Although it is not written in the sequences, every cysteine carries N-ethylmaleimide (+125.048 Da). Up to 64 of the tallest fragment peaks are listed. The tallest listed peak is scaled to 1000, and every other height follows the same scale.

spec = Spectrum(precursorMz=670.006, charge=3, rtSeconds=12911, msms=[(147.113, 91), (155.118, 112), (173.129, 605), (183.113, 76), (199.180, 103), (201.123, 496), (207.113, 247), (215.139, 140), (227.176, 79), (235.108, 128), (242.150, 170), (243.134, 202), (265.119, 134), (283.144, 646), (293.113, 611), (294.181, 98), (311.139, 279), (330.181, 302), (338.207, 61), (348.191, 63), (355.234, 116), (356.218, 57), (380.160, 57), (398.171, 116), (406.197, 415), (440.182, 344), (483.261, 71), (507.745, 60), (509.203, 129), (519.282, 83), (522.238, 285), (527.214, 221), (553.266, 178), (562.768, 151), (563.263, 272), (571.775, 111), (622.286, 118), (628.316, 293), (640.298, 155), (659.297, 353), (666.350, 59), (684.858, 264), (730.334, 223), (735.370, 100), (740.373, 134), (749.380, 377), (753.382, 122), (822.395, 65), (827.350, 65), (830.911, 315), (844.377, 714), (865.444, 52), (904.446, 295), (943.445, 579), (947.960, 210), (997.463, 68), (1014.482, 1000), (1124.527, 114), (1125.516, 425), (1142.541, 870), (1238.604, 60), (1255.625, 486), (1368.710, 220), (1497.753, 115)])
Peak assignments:
m/z 147.113: y1
m/z 173.129: a2
m/z 183.113: b2-H2O
m/z 199.180: internal LL-CO
m/z 201.123: b2
m/z 207.113: internal SF-CO
m/z 215.139: internal EL-CO
m/z 227.176: internal LL
m/z 235.108: internal SF
m/z 242.150: internal LQ
m/z 243.134: internal EL
m/z 265.119: internal YE-CO
m/z 283.144: internal FY-CO
m/z 293.113: internal YE
m/z 294.181: y2
m/z 311.139: internal FY
m/z 330.181: b3-H2O
m/z 338.207: internal ELL-H2O
m/z 348.191: b3
m/z 355.234: internal LLQ
m/z 356.218: internal ELL
m/z 380.160: internal SFY-H2O
m/z 398.171: internal SFY
m/z 406.197: internal YEL
m/z 440.182: internal FYE
m/z 507.745: y8++
m/z 519.282: internal YELL
m/z 522.238: y3
m/z 527.214: internal SFYE
m/z 553.266: internal FYEL
m/z 563.263: y9-NH3++
m/z 571.775: y9++
m/z 622.286: b5-H2O
m/z 628.316: y10++
m/z 640.298: b5
m/z 659.297: y4
m/z 684.858: y11++
m/z 730.334: y5
m/z 735.370: b6-H2O
m/z 740.373: y12-H2O++
m/z 749.380: y12++
m/z 753.382: b6
m/z 822.395: y13-NH3++
m/z 827.350: y6-NH3
m/z 830.911: y13++
m/z 844.377: y6
m/z 904.446: y14++
m/z 943.445: y7
m/z 947.960: y15++
m/z 997.463: y8-NH3
m/z 1014.482: y8
m/z 1125.516: y9-NH3
m/z 1142.541: y9
m/z 1238.604: y10-NH3
m/z 1255.625: y10
m/z 1368.710: y11
m/z 1497.753: y12
Peptide call: LSFYELLQAVNAHCFK - almost certain
Theoretical neutral mass: 2006.9924 Da
Matched intensity: 95%
Bonds covered: 15 of 15
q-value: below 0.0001
Measured neutral mass: 2006.996 Da

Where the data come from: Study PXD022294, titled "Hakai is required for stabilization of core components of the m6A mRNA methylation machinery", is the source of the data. The sample was obtained from Drosophila melanogaster. Recorded for this sample: strain: S2R+; material: cells; genotype: control knockdown (lacZ dsRNA). Peptides were produced with trypsin as the protease. Run on Q Exactive Plus, fragmented with HCD.